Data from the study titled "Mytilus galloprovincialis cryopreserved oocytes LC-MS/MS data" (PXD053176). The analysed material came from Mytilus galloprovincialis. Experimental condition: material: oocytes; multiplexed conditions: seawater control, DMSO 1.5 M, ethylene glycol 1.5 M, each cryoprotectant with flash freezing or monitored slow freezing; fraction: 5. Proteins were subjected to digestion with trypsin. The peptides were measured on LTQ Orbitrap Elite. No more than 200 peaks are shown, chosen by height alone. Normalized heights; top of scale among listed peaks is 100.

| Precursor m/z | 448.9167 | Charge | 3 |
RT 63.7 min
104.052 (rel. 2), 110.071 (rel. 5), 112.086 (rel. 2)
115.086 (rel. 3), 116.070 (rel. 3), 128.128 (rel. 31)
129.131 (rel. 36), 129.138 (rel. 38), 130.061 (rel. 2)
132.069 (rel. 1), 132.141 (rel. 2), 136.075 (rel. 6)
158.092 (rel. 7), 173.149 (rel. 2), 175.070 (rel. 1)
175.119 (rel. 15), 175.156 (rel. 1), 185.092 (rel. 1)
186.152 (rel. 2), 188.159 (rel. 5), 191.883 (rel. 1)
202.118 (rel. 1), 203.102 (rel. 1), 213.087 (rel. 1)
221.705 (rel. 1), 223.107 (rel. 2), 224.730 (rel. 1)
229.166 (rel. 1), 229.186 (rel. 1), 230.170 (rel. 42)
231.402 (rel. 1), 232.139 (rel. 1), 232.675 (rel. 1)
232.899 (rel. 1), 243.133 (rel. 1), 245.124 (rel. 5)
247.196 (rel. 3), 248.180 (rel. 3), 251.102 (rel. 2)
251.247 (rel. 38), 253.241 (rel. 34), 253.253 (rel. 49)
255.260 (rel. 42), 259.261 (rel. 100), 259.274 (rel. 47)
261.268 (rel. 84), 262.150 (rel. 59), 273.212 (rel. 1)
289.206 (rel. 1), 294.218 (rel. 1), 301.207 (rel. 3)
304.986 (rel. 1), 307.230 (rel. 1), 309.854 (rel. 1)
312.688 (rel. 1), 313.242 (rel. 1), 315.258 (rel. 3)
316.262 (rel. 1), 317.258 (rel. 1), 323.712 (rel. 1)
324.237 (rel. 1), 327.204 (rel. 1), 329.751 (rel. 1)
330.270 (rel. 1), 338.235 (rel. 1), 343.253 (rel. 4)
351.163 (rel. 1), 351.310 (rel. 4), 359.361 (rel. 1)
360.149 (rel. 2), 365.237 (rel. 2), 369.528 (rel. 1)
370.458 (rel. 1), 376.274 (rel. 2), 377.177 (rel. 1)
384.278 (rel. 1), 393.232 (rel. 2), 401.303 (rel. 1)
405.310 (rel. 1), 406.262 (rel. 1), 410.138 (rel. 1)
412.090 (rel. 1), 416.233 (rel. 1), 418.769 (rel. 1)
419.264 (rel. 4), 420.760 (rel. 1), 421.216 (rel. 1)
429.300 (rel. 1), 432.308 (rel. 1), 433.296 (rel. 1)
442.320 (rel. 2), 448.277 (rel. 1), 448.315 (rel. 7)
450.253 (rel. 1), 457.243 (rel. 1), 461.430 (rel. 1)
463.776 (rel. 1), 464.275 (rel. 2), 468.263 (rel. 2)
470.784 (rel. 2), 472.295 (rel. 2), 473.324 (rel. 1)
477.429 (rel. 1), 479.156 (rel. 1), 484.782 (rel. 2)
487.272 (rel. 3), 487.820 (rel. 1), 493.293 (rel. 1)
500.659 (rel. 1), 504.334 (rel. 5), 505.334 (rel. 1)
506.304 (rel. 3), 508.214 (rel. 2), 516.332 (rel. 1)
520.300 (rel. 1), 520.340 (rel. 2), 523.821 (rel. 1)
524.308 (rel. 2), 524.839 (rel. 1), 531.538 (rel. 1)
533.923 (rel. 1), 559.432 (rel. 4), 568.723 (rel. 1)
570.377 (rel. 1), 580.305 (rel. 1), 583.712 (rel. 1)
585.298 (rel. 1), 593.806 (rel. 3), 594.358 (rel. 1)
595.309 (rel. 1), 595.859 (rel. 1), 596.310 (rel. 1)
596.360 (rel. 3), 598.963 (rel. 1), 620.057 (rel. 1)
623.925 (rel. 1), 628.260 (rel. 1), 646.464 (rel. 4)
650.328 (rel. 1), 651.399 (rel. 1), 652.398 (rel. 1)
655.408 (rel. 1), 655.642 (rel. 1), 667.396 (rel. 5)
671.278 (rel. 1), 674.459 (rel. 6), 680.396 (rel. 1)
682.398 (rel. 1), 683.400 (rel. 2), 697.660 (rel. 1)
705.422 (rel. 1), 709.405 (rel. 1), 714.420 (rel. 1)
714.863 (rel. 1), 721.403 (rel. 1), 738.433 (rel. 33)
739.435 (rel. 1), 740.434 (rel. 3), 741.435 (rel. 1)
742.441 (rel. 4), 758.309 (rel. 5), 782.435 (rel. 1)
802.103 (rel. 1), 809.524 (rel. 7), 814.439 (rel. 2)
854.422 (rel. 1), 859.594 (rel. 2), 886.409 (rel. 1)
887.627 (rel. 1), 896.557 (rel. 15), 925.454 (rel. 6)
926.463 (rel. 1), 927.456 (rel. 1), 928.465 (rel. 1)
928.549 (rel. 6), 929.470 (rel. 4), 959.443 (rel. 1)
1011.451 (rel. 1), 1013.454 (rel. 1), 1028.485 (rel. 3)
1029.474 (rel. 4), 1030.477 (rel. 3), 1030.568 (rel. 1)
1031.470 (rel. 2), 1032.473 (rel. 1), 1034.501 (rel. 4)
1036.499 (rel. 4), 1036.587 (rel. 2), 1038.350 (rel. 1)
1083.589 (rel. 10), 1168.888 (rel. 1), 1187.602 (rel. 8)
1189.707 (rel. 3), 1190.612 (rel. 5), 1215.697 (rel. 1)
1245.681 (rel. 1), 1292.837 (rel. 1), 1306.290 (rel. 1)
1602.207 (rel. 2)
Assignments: 175.119 is y1 | 262.150 is y2 | 377.177 is y3 | 508.214 is y4 | 671.278 is y5 | 758.309 is y6 | 294.218 is b1++ | 674.459 is b2 | 419.264 is b3++ | 484.782 is b4++ | 1083.589 is b5 | 158.092 is y1-NH3 | 245.124 is y2-NH3 | 360.149 is y3-NH3 | 559.432 is a1 | 646.464 is a2 | 809.524 is a3 | 104.052 is imm(M) | 112.086 is imm(R-NH3) | 136.075 is imm(Y) | 230.170 is intact tag | 128.128 is reporter ion | 129.131 is reporter ion | 129.138 is reporter ion
Top hit: [TMT6plex]-K[TMT6plex]SYMDSR (confidence 99%)
Elemental formula: C52[13C]8H99N13[15N]2O17S | Precursor error: +0.7 ppm | Cleavages seen: 6 of 6 | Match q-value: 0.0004 | Precursor neutral mass: 1343.728 Da